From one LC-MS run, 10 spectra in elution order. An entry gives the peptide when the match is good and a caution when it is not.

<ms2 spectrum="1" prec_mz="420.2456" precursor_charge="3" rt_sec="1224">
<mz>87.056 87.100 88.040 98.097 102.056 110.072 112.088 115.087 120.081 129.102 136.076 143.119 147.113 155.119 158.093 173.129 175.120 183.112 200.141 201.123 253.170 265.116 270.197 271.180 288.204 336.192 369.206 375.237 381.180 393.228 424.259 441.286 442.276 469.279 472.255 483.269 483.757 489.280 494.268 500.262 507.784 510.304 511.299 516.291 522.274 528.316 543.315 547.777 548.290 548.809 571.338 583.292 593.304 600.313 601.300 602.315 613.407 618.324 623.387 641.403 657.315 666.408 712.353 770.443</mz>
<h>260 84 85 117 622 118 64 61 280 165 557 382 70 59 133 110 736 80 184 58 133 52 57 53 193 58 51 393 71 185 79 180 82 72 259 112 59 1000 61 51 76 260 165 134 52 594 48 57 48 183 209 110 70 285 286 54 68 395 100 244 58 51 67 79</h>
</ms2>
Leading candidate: NLK(me)ASLENSLR
Confidence: 0.85
Modified residues: methylation on K3; Formula: C53H95N17O18; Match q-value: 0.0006; Species: Homo sapiens; Observed mass: 1257.715 Da
Matched peaks:
87.056 a1
102.056 imm E
112.088 imm R-NH3
158.093 y1-NH3
173.129 SL-CO internal
175.120 y1
183.112 SL-H2O internal
200.141 a2
201.123 SL internal
271.180 y2-NH3
288.204 y2
375.237 y3
424.259 b4-NH3
441.286 b4
472.255 y4-NH3
489.280 y4
507.784 y9-NH3²⁺
510.304 b5-H2O
528.316 b5
600.313 y5-H2O
601.300 y5-NH3
613.407 a6
618.324 y5
623.387 b6-H2O
641.403 b6
770.443 b7

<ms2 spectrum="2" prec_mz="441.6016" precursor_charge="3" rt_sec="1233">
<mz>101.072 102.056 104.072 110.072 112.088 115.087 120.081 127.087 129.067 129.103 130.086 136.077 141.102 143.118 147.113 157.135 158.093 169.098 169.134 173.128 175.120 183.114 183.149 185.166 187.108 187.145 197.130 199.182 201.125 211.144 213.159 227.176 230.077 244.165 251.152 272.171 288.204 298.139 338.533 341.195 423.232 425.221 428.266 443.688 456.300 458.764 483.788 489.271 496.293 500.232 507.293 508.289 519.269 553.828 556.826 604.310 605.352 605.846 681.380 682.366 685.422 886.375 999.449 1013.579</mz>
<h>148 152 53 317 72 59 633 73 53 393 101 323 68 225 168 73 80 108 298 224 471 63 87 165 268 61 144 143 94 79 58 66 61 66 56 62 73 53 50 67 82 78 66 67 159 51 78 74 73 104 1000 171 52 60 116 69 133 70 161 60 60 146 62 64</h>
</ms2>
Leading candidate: LPVPAVK(me)DTVNR
Confidence: 0.85
Modified residues: methylation on K7; Formula: C59H103N17O17; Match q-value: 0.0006; Species: Homo sapiens; Observed mass: 1321.783 Da
Matched peaks:
112.088 imm R-NH3
158.093 y1-NH3
175.120 y1
183.149 a2
211.144 b2
338.533 y9³⁺
458.764 y8²⁺
489.271 y4
507.293 y9²⁺
556.826 y10²⁺
604.310 y5
605.352 y11²⁺
1013.579 y9

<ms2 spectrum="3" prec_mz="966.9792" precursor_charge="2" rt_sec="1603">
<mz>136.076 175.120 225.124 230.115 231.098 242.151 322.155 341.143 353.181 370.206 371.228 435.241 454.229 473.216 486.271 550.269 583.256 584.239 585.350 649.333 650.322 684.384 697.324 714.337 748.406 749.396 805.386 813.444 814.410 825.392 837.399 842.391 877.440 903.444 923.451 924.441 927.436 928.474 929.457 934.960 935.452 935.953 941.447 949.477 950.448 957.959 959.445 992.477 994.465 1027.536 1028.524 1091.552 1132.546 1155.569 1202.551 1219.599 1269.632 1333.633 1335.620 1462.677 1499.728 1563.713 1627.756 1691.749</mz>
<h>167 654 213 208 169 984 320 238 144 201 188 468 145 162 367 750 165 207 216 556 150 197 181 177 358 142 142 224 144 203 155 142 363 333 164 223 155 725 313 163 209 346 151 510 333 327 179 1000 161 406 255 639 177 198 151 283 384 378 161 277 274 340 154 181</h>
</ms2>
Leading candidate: LQQTQ(deam)NQVDEVVDIM(ox)R
Confidence: 0.98
Modified residues: deamidation on Q5 and oxidation on M15; Formula: C79H133N23O31S; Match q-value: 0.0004; Species: Homo sapiens; Observed mass: 1931.944 Da
Matched peaks:
175.120 y1
225.124 b2-NH3
230.115 QT internal
231.098 TQ(deam) internal
242.151 b2
322.155 y2
353.181 b3-NH3
370.206 b3
435.241 y3
454.229 b4-NH3
486.271 y4-CH4SO
550.269 y4
649.333 y5
697.324 b6-NH3
714.337 b6
748.406 y6
813.444 y7-CH4SO
814.410 a7
837.399 y14-H2O²⁺
842.391 b7
877.440 y7
923.451 b8-H2O
924.441 b8-NH3
928.474 y8-CH4SO
957.959 p-H2O²⁺
992.477 y8
1027.536 y9-CH4SO
1091.552 y9
1202.551 y10-NH3
1219.599 y10
1333.633 y11
1462.677 y12
1499.728 y13-CH4SO
1563.713 y13

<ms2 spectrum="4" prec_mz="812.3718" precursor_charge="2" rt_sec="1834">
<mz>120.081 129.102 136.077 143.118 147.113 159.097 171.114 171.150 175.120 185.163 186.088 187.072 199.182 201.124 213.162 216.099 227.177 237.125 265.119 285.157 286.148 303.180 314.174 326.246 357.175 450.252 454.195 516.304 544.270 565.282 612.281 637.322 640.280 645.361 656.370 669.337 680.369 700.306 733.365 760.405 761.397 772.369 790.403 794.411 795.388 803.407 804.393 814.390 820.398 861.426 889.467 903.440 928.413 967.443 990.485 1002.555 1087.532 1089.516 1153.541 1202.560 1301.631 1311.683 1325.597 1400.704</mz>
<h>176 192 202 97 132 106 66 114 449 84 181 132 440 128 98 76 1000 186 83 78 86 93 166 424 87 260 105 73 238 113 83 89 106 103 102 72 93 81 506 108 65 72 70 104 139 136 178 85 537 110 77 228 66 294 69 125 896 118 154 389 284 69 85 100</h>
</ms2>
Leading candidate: GQ(deam)LGNWM(ox)SPADFQR
Confidence: 0.95
Modified residues: deamidation on Q2 and oxidation on M7; Formula: C70H102N20O23S; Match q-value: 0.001; Species: Homo sapiens; Observed mass: 1622.729 Da
Matched peaks:
120.081 imm F
175.120 y1
187.072 b2
285.157 LGN internal
286.148 y2-NH3
303.180 y2
357.175 b4
450.252 y3
454.195 b5-NH3
565.282 y4
640.280 b6-NH3
733.365 y6
820.398 y7
903.440 y8-CH4SO
967.443 y8
1089.516 y9-CH4SO

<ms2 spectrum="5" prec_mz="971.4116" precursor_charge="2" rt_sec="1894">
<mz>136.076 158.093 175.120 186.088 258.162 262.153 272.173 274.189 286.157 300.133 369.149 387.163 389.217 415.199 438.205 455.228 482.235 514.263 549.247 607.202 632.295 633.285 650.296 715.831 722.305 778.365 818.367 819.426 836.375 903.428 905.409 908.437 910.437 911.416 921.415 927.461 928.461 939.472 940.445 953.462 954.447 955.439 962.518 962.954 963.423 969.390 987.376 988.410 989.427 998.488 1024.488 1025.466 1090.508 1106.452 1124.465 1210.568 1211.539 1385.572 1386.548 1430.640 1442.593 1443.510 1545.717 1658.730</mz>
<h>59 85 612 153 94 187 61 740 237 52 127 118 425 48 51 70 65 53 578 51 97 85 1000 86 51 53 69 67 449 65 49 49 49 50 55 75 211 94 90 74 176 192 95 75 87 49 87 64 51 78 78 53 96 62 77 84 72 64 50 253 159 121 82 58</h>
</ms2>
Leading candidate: NANSLGGGFHC(triox)WTC(cam)DVR
Confidence: 0.90
Modified residues: trioxidation on C11 and carbamidomethylation on C14; Formula: C79H116N26O28S2; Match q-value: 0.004; Species: Homo sapiens; Observed mass: 1940.809 Da
Matched peaks:
158.093 a2
175.120 y1
186.088 b2
274.189 y2
300.133 b3
369.149 b4-H2O
387.163 b4
389.217 y3
482.235 b5-H2O
549.247 y4
650.296 y5
836.375 y6
955.439 b10
987.376 y7

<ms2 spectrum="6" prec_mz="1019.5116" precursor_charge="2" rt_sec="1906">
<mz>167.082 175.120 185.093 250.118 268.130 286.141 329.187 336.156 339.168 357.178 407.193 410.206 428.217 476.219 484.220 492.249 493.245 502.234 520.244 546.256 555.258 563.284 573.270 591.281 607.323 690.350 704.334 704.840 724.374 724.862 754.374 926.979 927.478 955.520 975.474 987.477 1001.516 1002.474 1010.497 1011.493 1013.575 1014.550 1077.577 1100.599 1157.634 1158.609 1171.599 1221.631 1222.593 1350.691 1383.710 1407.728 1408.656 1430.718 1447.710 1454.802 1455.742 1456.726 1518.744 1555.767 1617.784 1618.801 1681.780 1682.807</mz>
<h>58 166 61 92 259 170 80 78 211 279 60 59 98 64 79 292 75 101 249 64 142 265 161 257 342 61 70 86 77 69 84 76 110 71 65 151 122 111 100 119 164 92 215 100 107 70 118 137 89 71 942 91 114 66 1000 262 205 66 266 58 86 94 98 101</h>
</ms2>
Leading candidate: PSTAYAPEGSPILM(ox)PAYTR
Confidence: 0.85
Runners-up: PSTAYAPEGSP(ox)ILMPAYTR, probability 0.15
Same sequence; the site is what is uncertain.
Modified residues: oxidation on M14; Formula: C91H140N22O29S; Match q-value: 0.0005; Species: Homo sapiens; Observed mass: 2037.009 Da
Matched peaks, assuming the first:
167.082 b2-H2O
175.120 y1
185.093 b2
268.130 b3-H2O
286.141 b3
336.156 TAY internal
339.168 b4-H2O
357.178 b4
407.193 TAYA internal
492.249 a5
493.245 y4-NH3
502.234 b5-H2O
520.244 b5
563.284 a6
573.270 b6-H2O
591.281 b6
607.323 y5
724.374 y13²⁺
1010.497 p-H2O²⁺
1077.577 y9
1157.634 y11-CH4SO
1221.631 y11
1350.691 y12
1430.718 y13-NH3
1447.710 y13
1518.744 y14

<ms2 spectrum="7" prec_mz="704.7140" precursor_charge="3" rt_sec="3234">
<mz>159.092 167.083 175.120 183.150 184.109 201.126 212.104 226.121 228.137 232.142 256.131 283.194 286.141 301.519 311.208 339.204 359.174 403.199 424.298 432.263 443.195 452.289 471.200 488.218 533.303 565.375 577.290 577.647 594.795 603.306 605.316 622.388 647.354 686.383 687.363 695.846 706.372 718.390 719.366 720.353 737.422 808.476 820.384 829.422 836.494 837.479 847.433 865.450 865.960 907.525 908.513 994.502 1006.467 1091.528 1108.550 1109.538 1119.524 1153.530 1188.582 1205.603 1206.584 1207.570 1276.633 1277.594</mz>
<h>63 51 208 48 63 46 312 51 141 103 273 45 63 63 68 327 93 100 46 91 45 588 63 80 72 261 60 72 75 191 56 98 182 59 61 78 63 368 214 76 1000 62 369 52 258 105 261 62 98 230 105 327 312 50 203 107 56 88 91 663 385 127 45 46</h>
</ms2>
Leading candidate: unidentified
Observed mass: 2111.120 Da

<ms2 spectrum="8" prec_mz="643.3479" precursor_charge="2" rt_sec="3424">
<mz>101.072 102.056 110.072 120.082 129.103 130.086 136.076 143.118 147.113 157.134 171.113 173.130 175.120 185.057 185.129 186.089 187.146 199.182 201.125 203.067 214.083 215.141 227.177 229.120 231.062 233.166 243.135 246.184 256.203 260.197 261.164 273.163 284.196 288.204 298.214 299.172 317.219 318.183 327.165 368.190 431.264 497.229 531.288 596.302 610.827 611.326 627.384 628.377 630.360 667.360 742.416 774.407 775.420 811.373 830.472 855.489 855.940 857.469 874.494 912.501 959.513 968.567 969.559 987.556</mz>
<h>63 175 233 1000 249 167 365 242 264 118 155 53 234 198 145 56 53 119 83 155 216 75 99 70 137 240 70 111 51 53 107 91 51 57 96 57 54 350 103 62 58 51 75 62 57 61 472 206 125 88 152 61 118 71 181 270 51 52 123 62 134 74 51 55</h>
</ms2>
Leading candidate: (fo)-GQLESIVENIR
Confidence: 0.40
Observed mass: 1284.681 Da
Matched peaks:
101.072 imm Q
102.056 imm E
175.120 y1
186.089 a2
214.083 b2
288.204 y2
299.172 a3
327.165 b3
531.288 y4
630.360 y5
830.472 y7
959.513 y8

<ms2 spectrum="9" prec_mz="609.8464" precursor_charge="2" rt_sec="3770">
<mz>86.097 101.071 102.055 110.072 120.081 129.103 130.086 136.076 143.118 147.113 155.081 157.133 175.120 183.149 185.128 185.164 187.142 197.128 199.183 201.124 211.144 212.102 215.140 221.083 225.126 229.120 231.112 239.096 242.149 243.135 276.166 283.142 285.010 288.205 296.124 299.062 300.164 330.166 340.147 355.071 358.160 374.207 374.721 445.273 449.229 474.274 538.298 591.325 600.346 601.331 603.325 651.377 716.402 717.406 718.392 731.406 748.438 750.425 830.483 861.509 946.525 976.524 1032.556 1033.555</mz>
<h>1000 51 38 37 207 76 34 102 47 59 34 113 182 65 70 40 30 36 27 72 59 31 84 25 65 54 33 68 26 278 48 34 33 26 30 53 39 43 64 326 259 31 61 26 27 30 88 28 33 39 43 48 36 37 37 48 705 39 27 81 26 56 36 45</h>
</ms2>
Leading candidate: (fo)-TLDLPIYVTR
Confidence: 0.80
Observed mass: 1217.678 Da
Matched peaks:
86.097 imm L/I
102.055 a1
136.076 imm Y
175.120 y1
183.149 LP-CO internal
201.124 VT internal
211.144 LP internal
215.140 a2
225.126 b2-H2O
229.120 LD internal
243.135 b2
276.166 y2
330.166 a3
340.147 b3-H2O
358.160 b3
374.207 PIY internal
374.721 y6²⁺
538.298 y4
601.331 p-NH3²⁺
651.377 y5
731.406 y6-NH3
748.438 y6
861.509 y7

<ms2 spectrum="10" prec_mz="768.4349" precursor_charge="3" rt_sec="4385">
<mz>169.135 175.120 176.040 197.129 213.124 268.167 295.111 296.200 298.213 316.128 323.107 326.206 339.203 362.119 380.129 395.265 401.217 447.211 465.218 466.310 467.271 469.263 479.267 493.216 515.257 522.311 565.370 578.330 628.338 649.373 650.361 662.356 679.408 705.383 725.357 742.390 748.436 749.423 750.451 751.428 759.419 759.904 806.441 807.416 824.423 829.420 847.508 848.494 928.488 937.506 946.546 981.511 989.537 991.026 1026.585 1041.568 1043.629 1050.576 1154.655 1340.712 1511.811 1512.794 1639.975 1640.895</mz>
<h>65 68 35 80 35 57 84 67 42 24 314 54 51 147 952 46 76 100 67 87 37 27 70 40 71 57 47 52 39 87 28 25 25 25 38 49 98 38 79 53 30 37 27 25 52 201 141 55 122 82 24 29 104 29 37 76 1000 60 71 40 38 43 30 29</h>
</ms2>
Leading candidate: (fo)-IAIPGLAGAGNSVLLVSNLNPER
Confidence: 0.75
Observed mass: 2302.283 Da
Matched peaks:
175.120 y1
213.124 b2
268.167 IPG internal
298.213 a3
326.206 b3
339.203 AIPG internal
401.217 y3
515.257 y4
628.338 y5
662.356 y12-NH3²⁺
725.357 y6-NH3
742.390 y6
829.420 y7
928.488 y8
989.537 y20²⁺
1041.568 y9
1050.576 b12
1154.655 y10
1511.811 y14

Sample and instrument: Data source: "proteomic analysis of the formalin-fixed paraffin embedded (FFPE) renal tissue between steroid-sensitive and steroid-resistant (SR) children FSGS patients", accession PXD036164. The sample under study is from Homo sapiens. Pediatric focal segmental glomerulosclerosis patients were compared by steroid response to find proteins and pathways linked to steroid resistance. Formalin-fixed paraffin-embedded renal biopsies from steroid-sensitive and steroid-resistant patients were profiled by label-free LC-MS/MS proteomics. Sample details: material: kidney biopsy, formalin-fixed paraffin-embedded; clinical group: focal segmental glomerulosclerosis (children). The protein sample was treated with trypsin for digestion. MS/MS on Q Exactive HF, fragmentation by HCD.